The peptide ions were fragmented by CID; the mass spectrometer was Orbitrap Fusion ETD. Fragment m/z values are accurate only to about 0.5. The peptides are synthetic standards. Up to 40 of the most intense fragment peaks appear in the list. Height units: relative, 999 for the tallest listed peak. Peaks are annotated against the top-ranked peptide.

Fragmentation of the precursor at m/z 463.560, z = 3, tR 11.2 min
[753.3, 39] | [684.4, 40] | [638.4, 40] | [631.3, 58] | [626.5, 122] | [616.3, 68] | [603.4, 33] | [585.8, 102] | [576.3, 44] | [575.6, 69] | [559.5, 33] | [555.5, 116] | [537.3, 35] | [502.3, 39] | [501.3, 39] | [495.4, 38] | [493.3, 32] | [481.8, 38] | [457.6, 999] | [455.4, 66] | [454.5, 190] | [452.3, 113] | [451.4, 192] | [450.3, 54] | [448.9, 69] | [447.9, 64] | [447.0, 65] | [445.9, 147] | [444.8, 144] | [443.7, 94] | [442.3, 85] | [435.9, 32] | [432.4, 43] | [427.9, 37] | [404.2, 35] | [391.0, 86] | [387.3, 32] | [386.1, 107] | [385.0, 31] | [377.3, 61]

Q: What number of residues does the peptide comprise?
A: 12 residues long.

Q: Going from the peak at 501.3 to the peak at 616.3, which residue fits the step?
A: The gap amounts to 115.0; the matching residue is aspartate (D) at residue mass 115.0.

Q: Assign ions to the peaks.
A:
386.1,y_3 +NPR
501.3,y_4 +D
616.3,y_5 +D
753.3,y_6 +H
626.5,y_11 2+
444.8,b_8 2+
457.6,parent-H2O 3+

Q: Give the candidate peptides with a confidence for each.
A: HTLGVQHDDNPR (confidence 99%)